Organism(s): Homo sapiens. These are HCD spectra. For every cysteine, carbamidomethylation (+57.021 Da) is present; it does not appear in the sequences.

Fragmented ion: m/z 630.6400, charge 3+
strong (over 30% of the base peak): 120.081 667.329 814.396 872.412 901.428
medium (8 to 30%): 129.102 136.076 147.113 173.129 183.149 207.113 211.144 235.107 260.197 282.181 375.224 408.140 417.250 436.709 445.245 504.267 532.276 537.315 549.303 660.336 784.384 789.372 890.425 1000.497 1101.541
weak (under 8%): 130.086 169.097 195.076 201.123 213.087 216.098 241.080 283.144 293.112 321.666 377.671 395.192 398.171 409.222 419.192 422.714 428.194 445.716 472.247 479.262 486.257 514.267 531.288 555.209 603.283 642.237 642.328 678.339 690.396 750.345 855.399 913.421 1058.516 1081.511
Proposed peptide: PLAYSQETVSFYEDLK (90%)
Elemental formula: C87H128N18O29 | Error: -6.0 ppm | Cleavages seen: 14 of 15 | Protein match: Multiple inositol polyphosphate phosphatase 1 (MINPP1, Q9UNW1) | Position in protein: 444-459 | Observed mass: 1888.898 Da | Residues whose order the peaks leave open: P1-L2
Fragment annotation:
147.113 y1+
260.197 y2+
375.224 y3+
504.267 y4+
667.329 y5+
814.396 y6+
901.428 y7+
1000.497 y8+
1101.541 y9+
211.144 b2+
282.181 b3+
445.245 b4+
532.276 b5+
660.336 b6+
789.372 b7+
890.425 b8+
129.102 y1-H2O+
130.086 y1-NH3+
486.257 y4-H2O+
514.267 b5-H2O+
642.328 b6-H2O+
872.412 b8-H2O+
1058.516 b10-H2O+
183.149 a2+
417.250 a4+
173.129 int. TV-CO
201.123 int. TV
207.113 int. AY-CO
216.098 int. SQ
235.107 int. AY
293.112 int. YE
398.171 int. SFY
408.140 int. YED
555.209 int. FYED
120.081 Imm-F
136.076 Imm-Y